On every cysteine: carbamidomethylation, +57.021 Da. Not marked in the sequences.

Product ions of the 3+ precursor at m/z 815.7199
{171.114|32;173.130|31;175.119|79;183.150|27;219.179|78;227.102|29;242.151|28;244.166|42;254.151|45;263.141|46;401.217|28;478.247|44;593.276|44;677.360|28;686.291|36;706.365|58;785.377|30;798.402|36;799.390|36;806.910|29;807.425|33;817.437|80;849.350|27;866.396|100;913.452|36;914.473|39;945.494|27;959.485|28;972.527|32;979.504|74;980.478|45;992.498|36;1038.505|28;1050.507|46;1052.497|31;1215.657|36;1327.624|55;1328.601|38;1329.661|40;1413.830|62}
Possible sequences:
1. AVPEAAAMDYVGGYALCLDMTAR | strong
Modifications: only the fixed ones | Error: +8.3 ppm | Explained intensity: 29% | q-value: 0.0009 | Protein's organism: Homo sapiens | Order not shown by the fragments: A1-V2, P3-V11, G12-Y14, A15-L16, M20-A22
Fragment assignments: 171.114 [b2] | 175.119 [y1] | 478.247 [y4] | 593.276 [y5] | 706.365 [y6] | 849.350 [y7-NH3] | 866.396 [y7] | 1050.507 [y9] | 1327.624 [y12]

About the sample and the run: Species of origin: Homo sapiens. FFPE sections deparaffinized (xylene, ethanol series), lysed/reduced/alkylated at 99°C, trypsin digested, C18 desalted; EASY-nLC 1200 C18 75 min gradient on Q Exactive HF-X, DDA, HCD. Sample conditions: material: kidney biopsy, formalin-fixed paraffin-embedded; clinical group: focal segmental glomerulosclerosis (children). The digestion used trypsin. Spectra were acquired by HCD fragmentation.